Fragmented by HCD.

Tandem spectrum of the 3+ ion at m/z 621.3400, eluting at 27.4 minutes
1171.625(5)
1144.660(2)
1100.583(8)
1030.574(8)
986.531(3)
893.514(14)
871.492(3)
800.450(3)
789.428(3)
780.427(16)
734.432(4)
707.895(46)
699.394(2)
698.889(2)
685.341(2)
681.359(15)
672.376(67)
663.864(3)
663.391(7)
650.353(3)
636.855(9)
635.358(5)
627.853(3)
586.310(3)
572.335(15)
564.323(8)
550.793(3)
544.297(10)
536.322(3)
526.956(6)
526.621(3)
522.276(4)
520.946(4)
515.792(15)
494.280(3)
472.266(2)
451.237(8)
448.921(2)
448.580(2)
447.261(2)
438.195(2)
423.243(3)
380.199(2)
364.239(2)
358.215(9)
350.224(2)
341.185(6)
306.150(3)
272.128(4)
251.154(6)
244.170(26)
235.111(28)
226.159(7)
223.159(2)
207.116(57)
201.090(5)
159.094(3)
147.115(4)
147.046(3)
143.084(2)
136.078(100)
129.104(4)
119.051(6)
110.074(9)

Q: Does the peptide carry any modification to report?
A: No modifications to list.

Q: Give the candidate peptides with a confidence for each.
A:
- GVKYAAELHLVHWNPK (prob. 0.99)

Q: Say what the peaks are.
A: 136.078 (immonium Y); 672.376 (y11 2+); 207.116 (int. YA-CO); 707.895 (y12 2+); 235.111 (int. YA); 244.170 (y2); 780.427 (y6); 681.359 (y5); 572.335 (y9 2+); 515.792 (y8 2+); 893.514 (y7); 544.297 (y4); 636.855 (y10 2+); 358.215 (y3); 110.074 (immonium H); 1030.574 (y8); 451.237 (int. AELH); 226.159 (y2-H2O); 251.154 (int. LH); 526.956 (y13 3+ 13C); 341.185 (y3-NH3); 201.090 (int. AE); 272.128 (int. AAE); 129.104 (a2); 147.115 (y1); 526.621 (y13 3+); 663.864 (y11-NH3 2+); 789.428 (y13 2+); 159.094 (immonium W); 306.150 (int. YAA); 627.853 (y10-H2O 2+); 699.394 (y12-H2O 2+ 13C); 143.084 (int. AA); 223.159 (int. LH-CO); 438.195 (int. HWN); 698.889 (y12-H2O 2+); 380.199 (int. ELH); 364.239 (int. LHL); 350.224 (int. HLV); 447.261 (y7 2+)